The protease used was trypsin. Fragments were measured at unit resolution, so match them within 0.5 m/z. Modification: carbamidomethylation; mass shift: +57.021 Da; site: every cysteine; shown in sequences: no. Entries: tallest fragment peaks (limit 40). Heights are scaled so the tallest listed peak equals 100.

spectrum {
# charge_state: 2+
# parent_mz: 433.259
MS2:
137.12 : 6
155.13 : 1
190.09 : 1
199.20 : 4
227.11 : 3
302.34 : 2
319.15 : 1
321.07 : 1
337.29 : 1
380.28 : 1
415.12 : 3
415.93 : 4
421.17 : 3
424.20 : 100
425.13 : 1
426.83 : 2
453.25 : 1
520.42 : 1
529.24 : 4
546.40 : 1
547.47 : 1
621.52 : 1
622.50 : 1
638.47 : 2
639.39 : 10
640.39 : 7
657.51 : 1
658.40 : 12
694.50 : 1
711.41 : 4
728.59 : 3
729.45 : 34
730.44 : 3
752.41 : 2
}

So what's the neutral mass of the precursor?
864.503 Da [(m/z − 1.00728) × 2].

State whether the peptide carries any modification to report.
Yes, it is modified: a heavy SILAC label on K1 and a heavy SILAC label on K7.

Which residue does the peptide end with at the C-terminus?
K, that is, lysine.

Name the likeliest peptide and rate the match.
  K(+8.01)AEINFK(+8.01)	99%

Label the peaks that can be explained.
424.20 = prec-H2O++; 729.45 = y6; 658.40 = y5; 137.12 = y1-H2O; 529.24 = y4; 730.44 = y6 13C